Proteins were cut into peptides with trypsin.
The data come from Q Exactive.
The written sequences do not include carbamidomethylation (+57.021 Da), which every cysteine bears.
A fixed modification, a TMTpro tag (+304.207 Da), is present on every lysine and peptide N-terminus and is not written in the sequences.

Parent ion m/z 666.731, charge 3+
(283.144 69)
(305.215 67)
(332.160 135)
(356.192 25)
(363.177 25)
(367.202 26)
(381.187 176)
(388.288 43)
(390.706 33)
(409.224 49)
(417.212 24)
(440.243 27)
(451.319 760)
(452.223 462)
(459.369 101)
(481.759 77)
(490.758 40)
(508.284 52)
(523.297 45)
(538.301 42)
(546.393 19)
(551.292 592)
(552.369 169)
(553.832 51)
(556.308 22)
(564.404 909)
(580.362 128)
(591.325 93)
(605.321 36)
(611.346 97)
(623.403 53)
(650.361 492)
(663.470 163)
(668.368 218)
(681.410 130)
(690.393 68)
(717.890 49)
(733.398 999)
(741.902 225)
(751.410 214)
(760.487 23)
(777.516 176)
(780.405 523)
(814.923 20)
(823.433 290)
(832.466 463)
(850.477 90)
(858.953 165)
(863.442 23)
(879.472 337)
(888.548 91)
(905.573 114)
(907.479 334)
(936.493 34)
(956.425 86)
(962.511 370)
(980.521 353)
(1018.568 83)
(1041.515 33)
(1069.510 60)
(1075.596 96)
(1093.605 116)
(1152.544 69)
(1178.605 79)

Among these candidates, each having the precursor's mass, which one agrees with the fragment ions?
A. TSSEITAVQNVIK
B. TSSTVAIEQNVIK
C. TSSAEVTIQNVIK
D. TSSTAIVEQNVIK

Select C (TSSAEVTIQNVIK). b and y ions matched to peaks: 6 for A, 6 for B, 9 for C and 6 for D.

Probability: 0.99
Fragment matches:
451.319,y1 +K
564.404,y2 +I
663.470,y3 +V
777.516,y4 +N
905.573,y5 +Q
780.405,b5
879.472,b6 +V
980.521,b7 +T
1093.605,b8 +I
546.393,y2-H2O
760.487,y4-NH3
888.548,y5-NH3
962.511,b7-H2O
1075.596,b8-H2O
356.192,int IQN
305.215,intact tag